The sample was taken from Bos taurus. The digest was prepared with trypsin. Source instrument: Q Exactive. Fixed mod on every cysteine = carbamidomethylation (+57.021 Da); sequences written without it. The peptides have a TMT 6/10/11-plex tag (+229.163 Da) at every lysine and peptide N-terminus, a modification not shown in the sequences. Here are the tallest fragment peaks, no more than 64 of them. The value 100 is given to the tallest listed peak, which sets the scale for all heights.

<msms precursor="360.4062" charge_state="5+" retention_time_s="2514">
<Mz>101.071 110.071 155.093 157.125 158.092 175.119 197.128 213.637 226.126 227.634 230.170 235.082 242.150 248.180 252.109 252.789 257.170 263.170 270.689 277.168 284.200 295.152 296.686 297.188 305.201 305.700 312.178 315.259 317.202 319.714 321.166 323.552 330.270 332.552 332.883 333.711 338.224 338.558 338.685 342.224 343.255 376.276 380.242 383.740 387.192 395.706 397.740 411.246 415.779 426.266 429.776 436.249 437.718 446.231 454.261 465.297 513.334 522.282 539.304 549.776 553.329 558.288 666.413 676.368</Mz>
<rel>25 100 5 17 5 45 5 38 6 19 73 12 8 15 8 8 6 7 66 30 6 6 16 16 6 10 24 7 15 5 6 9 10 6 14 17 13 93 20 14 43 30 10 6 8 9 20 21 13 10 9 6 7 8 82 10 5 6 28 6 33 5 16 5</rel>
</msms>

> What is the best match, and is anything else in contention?
SHVLQLTNHQVHR
Certainty: very strong, 99%
Close rivals: none

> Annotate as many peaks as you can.
Q immonium (101.071) | H immonium (110.071) | y1-NH3 (158.092) | y1 (175.119) | y5(3+) (226.126) | b2(2+) (227.634) | tag ion (230.170) | int. LQ (242.150) | int. NH (252.109) | b3(2+) (277.168) | y2-NH3 (295.152) | y2 (312.178) | b1 (317.202) | b4(2+) (333.711) | y5(2+) (338.685) | y6-NH3(2+) (387.192) | y6(2+) (395.706) | b5(2+) (397.740) | y3 (411.246) | a2 (426.266) | b2-H2O (436.249) | y7-NH3(2+) (437.718) | y7(2+) (446.231) | b2 (454.261) | y4-NH3 (522.282) | y4 (539.304) | b3 (553.329) | y9-NH3(2+) (558.288) | b4 (666.413) | y5 (676.368)

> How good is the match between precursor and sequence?
From the calculated m/z, 360.4065, an error of -0.8 ppm follows.